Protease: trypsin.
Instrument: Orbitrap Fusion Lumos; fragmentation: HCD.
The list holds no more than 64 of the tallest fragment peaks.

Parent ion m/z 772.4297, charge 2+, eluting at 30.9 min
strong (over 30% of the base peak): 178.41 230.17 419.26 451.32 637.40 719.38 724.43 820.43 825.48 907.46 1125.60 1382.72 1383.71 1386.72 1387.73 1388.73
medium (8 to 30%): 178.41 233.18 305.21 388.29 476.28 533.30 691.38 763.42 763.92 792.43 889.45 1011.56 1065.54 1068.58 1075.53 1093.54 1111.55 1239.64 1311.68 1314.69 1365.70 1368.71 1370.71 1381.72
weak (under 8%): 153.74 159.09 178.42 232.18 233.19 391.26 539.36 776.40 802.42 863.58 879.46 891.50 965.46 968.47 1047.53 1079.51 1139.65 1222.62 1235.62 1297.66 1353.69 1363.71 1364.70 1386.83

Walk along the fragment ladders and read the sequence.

The precursor is at m/z 772.4297, its charge is 2+, and its neutral mass is 1542.845 Da.

y series | from C-terminus | start H2O + H+ (19.018):
y1 451.32: +432.30 = K(+304.21)
y2 637.40: +186.08 = W
y3 724.43: +87.03 = S
y4 825.48: +101.05 = T
y5 1011.56: +186.08 = W
y6 1068.58: +57.02 = G
y7 1125.60: +57.02 = G
How far from the last y ion to MH+? 418.25 = N with the terminal +304.21

b ladder, starting at 1.007 for a proton, read from the N-terminus:
b1 419.26: +418.25 = N with the terminal +304.21
b2 476.28: +57.02 = G
b3 533.30: +57.02 = G
b4 719.38: +186.08 = W
b5 820.43: +101.05 = T
b6 907.46: +87.03 = S
b7 1093.54: +186.08 = W
From the final b ion to the whole peptide (MH+ minus water): 432.30 = K(+304.21)

Assigned peptide (tmtpro)-NGGWTSWK(tmtpro), theoretical mass 1542.844 Da.

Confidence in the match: 99%
Assigned peaks:
* 159.09 = imm. W
* 305.21 = tag ion
* 391.26 = a1+
* 419.26 = b1+
* 451.32 = y1+
* 476.28 = b2+
* 533.30 = b3+
* 637.40 = y2+
* 691.38 = a4+
* 719.38 = b4+
* 724.43 = y3+
* 763.42 = prec-H2O++
* 763.92 = prec-NH3++
* 792.43 = a5+
* 802.42 = b5-H2O+
* 820.43 = b5+
* 825.48 = y4+
* 879.46 = a6+
* 889.45 = b6-H2O+
* 907.46 = b6+
* 1011.56 = y5+
* 1065.54 = a7+
* 1068.58 = y6+
* 1075.53 = b7-H2O+
* 1093.54 = b7+
* 1125.60 = y7+